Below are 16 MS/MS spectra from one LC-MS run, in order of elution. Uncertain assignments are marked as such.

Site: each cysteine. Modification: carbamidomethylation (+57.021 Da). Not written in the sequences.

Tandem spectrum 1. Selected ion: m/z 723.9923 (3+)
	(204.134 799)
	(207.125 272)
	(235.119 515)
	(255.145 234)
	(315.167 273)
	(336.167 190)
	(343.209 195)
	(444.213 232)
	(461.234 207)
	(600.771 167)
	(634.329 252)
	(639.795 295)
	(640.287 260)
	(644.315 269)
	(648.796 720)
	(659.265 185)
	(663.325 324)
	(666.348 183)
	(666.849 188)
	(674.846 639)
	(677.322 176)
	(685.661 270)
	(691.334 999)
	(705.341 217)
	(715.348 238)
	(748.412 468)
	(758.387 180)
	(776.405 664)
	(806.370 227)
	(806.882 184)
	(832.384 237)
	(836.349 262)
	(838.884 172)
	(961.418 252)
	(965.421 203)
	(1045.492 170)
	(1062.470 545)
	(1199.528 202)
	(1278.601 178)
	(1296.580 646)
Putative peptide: AAGS[+79.9663]KEHIPHTEQQDQEGK
Match confidence: good
Matched peaks:
y2 204.134
y4 461.234
y7 832.384
y8 961.418
y9 1062.470
y10 1199.528
y11 1296.580
y11^2 648.796
y12^2 705.341
y3-H2O 315.167
y4-NH3 444.213
y11-H2O^2 639.795
y11-NH3^2 640.287
b7-H3PO4 663.325
b8-H3PO4 776.405
b15-H3PO4^2 806.370
parent-H3PO4^3 691.334
internal PH-CO 207.125
internal PH 235.119
internal PHT 336.167

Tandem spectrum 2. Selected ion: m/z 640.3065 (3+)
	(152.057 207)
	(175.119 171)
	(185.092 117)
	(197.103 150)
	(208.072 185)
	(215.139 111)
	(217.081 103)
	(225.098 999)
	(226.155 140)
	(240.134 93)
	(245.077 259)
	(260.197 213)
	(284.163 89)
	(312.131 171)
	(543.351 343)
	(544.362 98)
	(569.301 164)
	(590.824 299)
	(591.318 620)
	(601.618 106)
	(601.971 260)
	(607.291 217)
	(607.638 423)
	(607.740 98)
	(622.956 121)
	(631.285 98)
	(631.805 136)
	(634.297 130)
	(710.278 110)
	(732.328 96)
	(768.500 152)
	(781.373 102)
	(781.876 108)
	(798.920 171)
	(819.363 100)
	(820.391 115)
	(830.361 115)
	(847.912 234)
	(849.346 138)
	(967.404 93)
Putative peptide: SHSSQNSQQS[+79.9663]PKPSVIK
Match confidence: fair
Alternatives: SHSSQNS[+79.9663]QQSPKPSVIK - speculative
Matched peaks for the first candidate:
y2 260.197
y5 543.351
y7 768.500
y15^2 847.912
b2 225.098
b3 312.131
b15^2 830.361
y4-NH3^2 215.139
y15-H3PO4^2 798.920
b15-H3PO4^2 781.373
a2 197.103
parent-H2O^3 634.297
internal PS 185.092
internal PK 226.155
internal PSV 284.163
b15-H3PO4^2 13C 781.876

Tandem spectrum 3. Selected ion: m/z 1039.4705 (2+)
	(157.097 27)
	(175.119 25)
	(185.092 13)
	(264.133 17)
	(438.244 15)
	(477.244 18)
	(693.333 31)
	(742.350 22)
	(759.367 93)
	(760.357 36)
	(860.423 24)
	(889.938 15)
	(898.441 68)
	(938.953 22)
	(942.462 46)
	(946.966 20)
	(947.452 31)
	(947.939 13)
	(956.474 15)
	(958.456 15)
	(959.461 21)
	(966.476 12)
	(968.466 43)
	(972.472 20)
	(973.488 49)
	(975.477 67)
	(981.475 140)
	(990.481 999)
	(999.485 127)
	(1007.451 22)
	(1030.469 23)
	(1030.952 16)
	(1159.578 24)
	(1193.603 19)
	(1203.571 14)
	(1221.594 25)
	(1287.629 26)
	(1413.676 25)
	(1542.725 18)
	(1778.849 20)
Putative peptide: SPPREGS[+79.9663]QGELTPANSQSR
Match confidence: firm
Matched peaks:
y1 175.119
y4 477.244
y7 759.367
y8 860.423
y9 973.488
y11 1159.578
y12 1287.629
b2 185.092
b4 438.244
y7-NH3 742.350
y9-NH3 956.474
y14-H3PO4 1413.676
y15-H3PO4 1542.725
y17-H3PO4^2 898.441
y18-H3PO4^2 946.966
b3-H2O 264.133
b7-H3PO4 693.333
b10-H3PO4 1007.451
b12-H3PO4 1221.594
a2 157.097
parent-H3PO4^2 990.481
parent-H2O^2 1030.469
parent-NH3^2 1030.952

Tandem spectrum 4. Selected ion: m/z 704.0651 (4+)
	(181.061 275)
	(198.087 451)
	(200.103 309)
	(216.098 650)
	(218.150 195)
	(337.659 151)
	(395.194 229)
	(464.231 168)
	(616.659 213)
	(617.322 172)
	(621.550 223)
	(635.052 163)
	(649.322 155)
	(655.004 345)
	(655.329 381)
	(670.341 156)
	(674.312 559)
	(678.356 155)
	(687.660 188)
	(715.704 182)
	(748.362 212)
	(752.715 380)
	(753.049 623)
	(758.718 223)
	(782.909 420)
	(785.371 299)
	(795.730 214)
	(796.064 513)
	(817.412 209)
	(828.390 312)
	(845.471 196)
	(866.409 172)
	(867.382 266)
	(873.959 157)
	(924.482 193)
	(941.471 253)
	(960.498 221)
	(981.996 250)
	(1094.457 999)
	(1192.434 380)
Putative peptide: GSAQES[+79.9663]LDTIS[+79.9663]PKNQHDEKELQAK
Match confidence: good
Alternatives: GS[+79.9663]AQESLDTIS[+79.9663]PKNQHDEKELQAK - speculative
Matched peaks for the first candidate:
y2 218.150
y7 845.471
y8 960.498
y11^2 670.341
y13^2 782.909
y14^2 866.409
y16^3 649.322
y17^3 687.660
b3 216.098
y14-H3PO4^2 817.412
y15-H3PO4^2 873.959
y16-H3PO4^2 924.482
y17-H3PO4^2 981.996
b3-H2O 198.087

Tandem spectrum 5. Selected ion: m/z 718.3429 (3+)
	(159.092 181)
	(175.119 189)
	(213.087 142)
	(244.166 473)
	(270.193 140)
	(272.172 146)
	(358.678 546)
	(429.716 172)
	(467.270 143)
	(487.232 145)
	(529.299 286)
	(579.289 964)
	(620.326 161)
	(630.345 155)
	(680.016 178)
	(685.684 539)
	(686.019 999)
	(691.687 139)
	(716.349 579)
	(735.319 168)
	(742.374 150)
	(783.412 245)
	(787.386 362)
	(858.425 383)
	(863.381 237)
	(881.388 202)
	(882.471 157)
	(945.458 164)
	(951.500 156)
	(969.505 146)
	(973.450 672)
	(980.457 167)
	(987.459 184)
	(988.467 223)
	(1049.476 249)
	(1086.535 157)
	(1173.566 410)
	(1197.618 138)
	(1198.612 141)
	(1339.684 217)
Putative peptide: RIS[+79.9663]QTSQVSIDAAHGYSPR
Match confidence: good
Alternatives: RISQT[+79.9663]SQVSIDAAHGYSPR - speculative
Matched peaks for the first candidate:
y1 175.119
y2 272.172
y5 579.289
y6 716.349
y6^2 358.678
y7 787.386
y8 858.425
y8^2 429.716
y9 973.450
y9^2 487.232
y10 1086.535
y11 1173.566
b2 270.193
b7 881.388
b8 980.457
b4-H3PO4 467.270
b6-H2O 735.319
b7-H3PO4 783.412
b7-H2O 863.381
b9-H3PO4 969.505
b9-H2O 1049.476
b11-H3PO4 1197.618
parent-H3PO4^3 685.684
parent-H3PO4^3 13C 686.019
b11-H3PO4 13C 1198.612

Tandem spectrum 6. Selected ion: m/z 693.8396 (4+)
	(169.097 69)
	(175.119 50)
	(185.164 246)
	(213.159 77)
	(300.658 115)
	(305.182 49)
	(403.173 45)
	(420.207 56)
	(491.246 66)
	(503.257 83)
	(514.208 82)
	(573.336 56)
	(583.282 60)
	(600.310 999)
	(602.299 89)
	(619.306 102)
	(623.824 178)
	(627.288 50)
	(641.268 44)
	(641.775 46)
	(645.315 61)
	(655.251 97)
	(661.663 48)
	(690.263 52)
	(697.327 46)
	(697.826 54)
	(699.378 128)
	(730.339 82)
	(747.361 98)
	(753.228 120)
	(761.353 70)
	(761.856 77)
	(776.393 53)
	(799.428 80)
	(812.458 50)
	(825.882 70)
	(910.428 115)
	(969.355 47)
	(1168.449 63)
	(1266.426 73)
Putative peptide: VIPALGKS[+79.9663]PPHHSGFQQYQQADASK isolated at M+1
Match confidence: good
Matched peaks:
y3 305.182
y4 420.207
y5 491.246
y6 619.306
y7 747.361
y8 910.428
b2 213.159
y7-NH3 730.339
a2 185.164

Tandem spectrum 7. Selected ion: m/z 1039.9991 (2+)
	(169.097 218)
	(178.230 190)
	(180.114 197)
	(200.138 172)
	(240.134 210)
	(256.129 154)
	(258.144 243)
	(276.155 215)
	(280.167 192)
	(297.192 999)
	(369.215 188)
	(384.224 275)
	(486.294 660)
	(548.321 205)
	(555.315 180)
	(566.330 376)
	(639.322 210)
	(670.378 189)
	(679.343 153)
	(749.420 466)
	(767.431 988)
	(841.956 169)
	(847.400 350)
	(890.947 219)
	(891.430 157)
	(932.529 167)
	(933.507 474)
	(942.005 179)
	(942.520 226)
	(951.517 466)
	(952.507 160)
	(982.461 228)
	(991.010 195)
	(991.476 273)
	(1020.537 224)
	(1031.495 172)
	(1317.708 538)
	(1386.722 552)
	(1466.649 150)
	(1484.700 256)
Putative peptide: LSPAKS[+79.9663]PSLS[+79.9663]PSPPSPIEK
Match confidence: good
Alternatives: LSPAKS[+79.9663]PSLSPS[+79.9663]PPSPIEK - speculative
Matched peaks for the first candidate:
y2 276.155
y4 486.294
y6 670.378
y7 767.431
y9 951.517
b4 369.215
y2-H2O 258.144
y5-H2O 555.315
y7-H2O 749.420
y9-H2O 933.507
y10-H3PO4 1020.537
y13-H3PO4 1317.708
y14-H3PO4 1484.700
y17-H3PO4^2 890.947
b3-H2O 280.167
b6-H3PO4 566.330
parent-H3PO4^2 991.010
internal PA 169.097
internal AK 200.138
internal SPA 256.129
internal PAK 297.192
internal SPAK 384.224

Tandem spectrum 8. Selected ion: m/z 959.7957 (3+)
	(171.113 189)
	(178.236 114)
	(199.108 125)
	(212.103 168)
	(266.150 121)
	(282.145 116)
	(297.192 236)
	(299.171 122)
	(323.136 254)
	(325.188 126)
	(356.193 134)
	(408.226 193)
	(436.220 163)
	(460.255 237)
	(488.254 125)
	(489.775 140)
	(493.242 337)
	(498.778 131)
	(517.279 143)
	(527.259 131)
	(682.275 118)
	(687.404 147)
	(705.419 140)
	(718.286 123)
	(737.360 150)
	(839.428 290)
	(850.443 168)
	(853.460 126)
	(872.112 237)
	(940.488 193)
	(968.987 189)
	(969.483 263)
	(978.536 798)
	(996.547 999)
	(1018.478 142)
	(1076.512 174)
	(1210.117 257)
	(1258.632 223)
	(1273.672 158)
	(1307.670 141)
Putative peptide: GLQGPGLGYPTSSTEDLQPGHSSAS[+79.9663]LIK
Match confidence: speculative
Alternatives: GLQGPGLGYPTSSTEDLQPGHSS[+79.9663]ASLIK - speculative; GLQGPGLGYPTSSTEDLQPGHS[+79.9663]SASLIK - speculative
Matched peaks for the first candidate:
y10 1076.512
b2 171.113
b3 299.171
b4 356.193
b10 940.488
y7-H3PO4 687.404
y10-H3PO4 978.536
y10-H3PO4^2 489.775
y19-H3PO4^2 968.987
b3-NH3 282.145
b5-NH3 436.220
b6-NH3 493.242
internal GPG 212.103
internal GPGL 325.188
internal PGLGY 488.254
y19-H3PO4^2 13C 969.483

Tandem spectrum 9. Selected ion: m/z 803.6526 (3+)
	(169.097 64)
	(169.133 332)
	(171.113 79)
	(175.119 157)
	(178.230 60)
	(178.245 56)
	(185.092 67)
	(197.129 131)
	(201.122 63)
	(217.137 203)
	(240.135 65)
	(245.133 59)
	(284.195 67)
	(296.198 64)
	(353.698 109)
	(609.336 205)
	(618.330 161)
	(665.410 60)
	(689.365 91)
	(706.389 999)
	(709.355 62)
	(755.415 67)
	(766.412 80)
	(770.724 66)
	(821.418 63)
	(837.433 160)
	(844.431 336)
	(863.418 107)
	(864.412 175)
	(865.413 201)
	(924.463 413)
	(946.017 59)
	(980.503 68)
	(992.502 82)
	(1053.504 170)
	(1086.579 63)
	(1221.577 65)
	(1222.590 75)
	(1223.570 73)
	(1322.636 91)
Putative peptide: LMDDNDS[+79.9663]ENNQESMPSLSFR
Match confidence: good
Matched peaks:
y1 175.119
y5 609.336
y6 706.389
y6^2 353.698
y7 837.433
y8 924.463
y9 1053.504
b2 245.133
y6-NH3 689.365
a2 217.137
internal PS 185.092
internal SL 201.122

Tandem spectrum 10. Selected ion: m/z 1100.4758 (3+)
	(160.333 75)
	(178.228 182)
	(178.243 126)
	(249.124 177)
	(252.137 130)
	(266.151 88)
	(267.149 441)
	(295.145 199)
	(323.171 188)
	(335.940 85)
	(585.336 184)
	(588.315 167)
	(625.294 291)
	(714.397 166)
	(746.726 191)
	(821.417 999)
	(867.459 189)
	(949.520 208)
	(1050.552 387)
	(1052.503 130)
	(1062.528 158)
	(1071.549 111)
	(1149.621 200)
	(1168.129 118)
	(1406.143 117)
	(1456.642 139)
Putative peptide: no confident match

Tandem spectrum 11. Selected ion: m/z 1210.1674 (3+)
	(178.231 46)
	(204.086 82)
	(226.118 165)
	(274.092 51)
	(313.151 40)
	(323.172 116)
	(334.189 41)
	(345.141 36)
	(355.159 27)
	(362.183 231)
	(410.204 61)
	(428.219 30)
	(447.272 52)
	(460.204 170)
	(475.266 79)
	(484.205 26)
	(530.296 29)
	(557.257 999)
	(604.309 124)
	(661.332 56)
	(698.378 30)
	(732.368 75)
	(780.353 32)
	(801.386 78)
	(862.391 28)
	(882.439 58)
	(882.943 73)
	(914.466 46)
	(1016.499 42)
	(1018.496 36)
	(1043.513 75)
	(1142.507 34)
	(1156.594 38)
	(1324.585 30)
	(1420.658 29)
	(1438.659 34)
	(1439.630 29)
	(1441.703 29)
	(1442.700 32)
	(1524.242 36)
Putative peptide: [-17.0265]-QLHIEGAS[+79.9663]LELSDDDTESKTS[+79.9663]DVNDTQPPQSE
Match confidence: speculative
Alternatives: [-17.0265]-QLHIEGAS[+79.9663]LELSDDDTES[+79.9663]KTSDVNDTQPPQSE - speculative; [-17.0265]-QLHIEGAS[+79.9663]LELS[+79.9663]DDDTESKTSDVNDTQPPQSE - speculative; [-17.0265]-QLHIEGAS[+79.9663]LELSDDDTESKT[+79.9663]SDVNDTQPPQSE - speculative
Matched peaks for the first candidate:
y4 460.204
y5 557.257
b3 362.183
b4 475.266
b5 604.309
b6 661.332
b7 732.368
y3-H2O 345.141
b8-H3PO4 801.386
b9-H3PO4 914.466
b10-H3PO4 1043.513
b11-H3PO4 1156.594
b12-NH3 1324.585
a3 334.189
a4 447.272
internal QP 226.118
internal PQS 313.151
internal QPP 323.172
internal PPQS 410.204

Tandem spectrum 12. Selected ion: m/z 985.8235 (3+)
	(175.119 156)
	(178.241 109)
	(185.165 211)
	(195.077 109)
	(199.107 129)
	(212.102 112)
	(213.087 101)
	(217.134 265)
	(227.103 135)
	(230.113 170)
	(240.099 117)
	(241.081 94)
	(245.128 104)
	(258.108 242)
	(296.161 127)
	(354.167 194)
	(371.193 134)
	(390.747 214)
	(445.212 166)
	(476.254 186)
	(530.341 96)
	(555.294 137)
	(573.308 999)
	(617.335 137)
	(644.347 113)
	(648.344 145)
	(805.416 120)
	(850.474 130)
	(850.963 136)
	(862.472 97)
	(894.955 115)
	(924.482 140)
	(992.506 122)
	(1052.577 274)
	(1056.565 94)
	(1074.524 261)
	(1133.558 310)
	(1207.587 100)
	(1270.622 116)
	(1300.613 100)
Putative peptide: QELANSSDVTLPDRPLS[+79.9663]PPLTAPPTMK
Match confidence: good
Matched peaks:
y4 476.254
y5 573.308
y6 644.347
y10 1052.577
b2 258.108
b3 371.193
y5-H2O 555.294
y16-H3PO4^2 850.474
b2-H2O 240.099
b2-NH3 241.081
b3-NH3 354.167
a2 230.113
internal PT 199.107
internal PD 213.087
internal PPT 296.161

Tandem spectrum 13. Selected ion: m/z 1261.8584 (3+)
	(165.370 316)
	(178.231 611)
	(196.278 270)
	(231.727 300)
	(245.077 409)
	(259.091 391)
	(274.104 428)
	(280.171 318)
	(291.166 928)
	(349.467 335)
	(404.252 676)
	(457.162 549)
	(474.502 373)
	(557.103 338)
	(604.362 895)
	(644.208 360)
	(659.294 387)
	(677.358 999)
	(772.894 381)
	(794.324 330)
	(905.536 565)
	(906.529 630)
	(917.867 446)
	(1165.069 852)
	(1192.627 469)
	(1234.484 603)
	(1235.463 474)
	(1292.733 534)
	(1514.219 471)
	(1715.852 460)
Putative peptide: SADECDGGST[+79.9663]PRPPEDS[+79.9663]LSGDSDVDTASTISLLSGK
Match confidence: speculative
Alternatives: SADECDGGST[+79.9663]PRPPEDSLS[+79.9663]GDSDVDTASTISLLSGK - speculative; SADECDGGS[+79.9663]T[+79.9663]PRPPEDSLSGDSDVDTASTISLLSGK - speculative; SADECDGGST[+79.9663]PRPPEDSLSGDS[+79.9663]DVDTASTISLLSGK - speculative
Matched peaks for the first candidate:
y3 291.166
y4 404.252
y6 604.362
y9 905.536
y12 1192.627
b3 274.104

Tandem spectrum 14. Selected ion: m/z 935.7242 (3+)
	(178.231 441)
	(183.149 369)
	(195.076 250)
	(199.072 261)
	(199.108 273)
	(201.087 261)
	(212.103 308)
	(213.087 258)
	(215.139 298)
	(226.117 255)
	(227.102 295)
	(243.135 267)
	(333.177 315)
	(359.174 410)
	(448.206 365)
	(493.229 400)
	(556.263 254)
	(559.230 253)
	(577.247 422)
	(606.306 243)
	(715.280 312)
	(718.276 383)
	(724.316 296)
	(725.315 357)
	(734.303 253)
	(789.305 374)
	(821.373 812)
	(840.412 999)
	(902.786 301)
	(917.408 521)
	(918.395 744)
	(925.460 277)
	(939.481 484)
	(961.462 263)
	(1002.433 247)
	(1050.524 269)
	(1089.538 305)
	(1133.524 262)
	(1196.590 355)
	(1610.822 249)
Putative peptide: QPPS[+79.9663]PQGS[+79.9663]PEDDTLEQVSFLDSSGK
Match confidence: fair
Alternatives: QPPS[+79.9663]PQGSPEDDT[+79.9663]LEQVSFLDSSGK - speculative
Matched peaks for the first candidate:
y5 493.229
y6 606.306
y8 840.412
y9 939.481
y11 1196.590
b2 226.117
b6 715.280
y10-NH3 1050.524

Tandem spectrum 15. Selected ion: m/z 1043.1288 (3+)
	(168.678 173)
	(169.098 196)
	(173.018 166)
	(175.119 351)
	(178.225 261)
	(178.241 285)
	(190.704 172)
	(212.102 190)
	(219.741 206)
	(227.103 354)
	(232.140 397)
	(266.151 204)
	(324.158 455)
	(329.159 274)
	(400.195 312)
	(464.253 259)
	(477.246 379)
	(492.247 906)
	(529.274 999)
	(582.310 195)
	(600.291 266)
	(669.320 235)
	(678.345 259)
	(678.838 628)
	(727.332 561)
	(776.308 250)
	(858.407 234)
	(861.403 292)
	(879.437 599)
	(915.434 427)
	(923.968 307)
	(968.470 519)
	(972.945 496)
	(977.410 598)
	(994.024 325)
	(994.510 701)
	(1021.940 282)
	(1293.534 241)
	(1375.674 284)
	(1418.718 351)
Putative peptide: AWAAAWEAEVPPEPAPPAAAS[+79.9663]PPSS[+79.9663]PAEGR
Match confidence: fair
Alternatives: AWAAAWEAEVPPEPAPPAAAS[+79.9663]PPS[+79.9663]SPAEGR - speculative
Matched peaks for the first candidate:
y1 175.119
y2 232.140
y5 529.274
y9 977.410
y15^2 776.308
y20^2 1021.940
b3 329.159
b4 400.195
y9-H3PO4 879.437
y15-H3PO4^2 727.332
y20-H3PO4^2 972.945
internal PAP 266.151
internal PPE 324.158
internal PPEPA 492.247

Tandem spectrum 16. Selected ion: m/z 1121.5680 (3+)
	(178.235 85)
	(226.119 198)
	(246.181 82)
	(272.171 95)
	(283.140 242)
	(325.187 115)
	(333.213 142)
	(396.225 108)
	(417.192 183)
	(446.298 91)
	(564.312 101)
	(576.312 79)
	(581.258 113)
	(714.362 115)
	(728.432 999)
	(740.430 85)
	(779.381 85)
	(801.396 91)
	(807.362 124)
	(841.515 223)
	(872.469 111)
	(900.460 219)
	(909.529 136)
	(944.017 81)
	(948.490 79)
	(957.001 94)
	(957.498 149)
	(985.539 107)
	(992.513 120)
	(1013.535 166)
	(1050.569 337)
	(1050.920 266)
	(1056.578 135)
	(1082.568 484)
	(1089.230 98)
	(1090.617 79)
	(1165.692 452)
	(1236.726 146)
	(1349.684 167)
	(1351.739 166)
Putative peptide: MERPSISVIS[+79.9663]PTS[+79.9663]PGALKDAPQVLPGQLSVK
Match confidence: good
Alternatives: MERPSISVIS[+79.9663]PT[+79.9663]SPGALKDAPQVLPGQLSVK - speculative
Matched peaks for the first candidate:
y2 246.181
y3 333.213
y4 446.298
y7 728.432
y8 841.515
y11 1165.692
y12 1236.726
y14^2 740.430
y18^2 909.529
b3 417.192
b6 714.362
b7 801.396
b8 900.460
b9 1013.535
b10-H3PO4 1082.568
a8 872.469
internal PQ 226.119
internal PGQ 283.140
internal PQV 325.187
internal APQV 396.225

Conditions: Organism of origin: Mus musculus. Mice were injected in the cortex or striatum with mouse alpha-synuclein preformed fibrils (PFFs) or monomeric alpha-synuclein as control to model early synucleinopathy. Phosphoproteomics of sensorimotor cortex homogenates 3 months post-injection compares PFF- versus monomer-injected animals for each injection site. Conditions of this sample: strain: C57; material: sensorimotor cortex homogenate; treatment: monomeric alpha-synuclein (control); time: 3 months post-injection; extract: phosphopeptide enrichment (PolyMAC). Digestion protease: trypsin. MS2 spectra: HCD, acquired on Orbitrap Fusion Lumos.